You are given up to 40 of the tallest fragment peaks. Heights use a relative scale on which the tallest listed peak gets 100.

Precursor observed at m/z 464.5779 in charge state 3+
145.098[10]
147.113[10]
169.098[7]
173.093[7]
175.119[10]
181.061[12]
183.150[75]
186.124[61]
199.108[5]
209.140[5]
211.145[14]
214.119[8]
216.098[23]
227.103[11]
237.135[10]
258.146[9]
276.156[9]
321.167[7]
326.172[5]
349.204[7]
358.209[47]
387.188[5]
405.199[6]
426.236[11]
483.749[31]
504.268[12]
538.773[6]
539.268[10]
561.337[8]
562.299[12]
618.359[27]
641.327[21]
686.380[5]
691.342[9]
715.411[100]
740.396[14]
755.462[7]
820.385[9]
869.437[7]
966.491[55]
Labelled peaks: 147.113: y1 | 276.156: y2 | 405.199: y3 | 504.268: y4 | 641.327: y5 | 321.167: y5^2 | 740.396: y6 | 869.437: y7 | 966.491: y8 | 483.749: y8^2 | 211.145: b2 | 426.236: b4 | 258.146: y2-H2O | 387.188: y3-H2O | 538.773: y9-H2O^2 | 539.268: y9-NH3^2 | 183.150: a2 | 199.108: int(PE-CO) | 209.140: int(VH-CO) | 216.098: int(SQ) | 227.103: int(PE) | 237.135: int(VH) | 326.172: int(PEV) | 562.299: int(PEVHV) | 691.342: int(PEVHVE)
Possible peptides:
- PISQPEVHVEEK - 0.99
PTMs: none; Chemical formula: C61H98N16O21; Share of listed intensity explained: 54%; Bonds covered: 9 of 11; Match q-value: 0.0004; Taxon: Danio rerio; Measured neutral mass: 1390.712 Da; Peptide ends: one end was not made by the enzyme; Order taken from the database: P1-I2, S3-Q4

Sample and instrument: Sample origin: Danio rerio. Protease for the digest: trypsin. MS2 fragmentation method: HCD.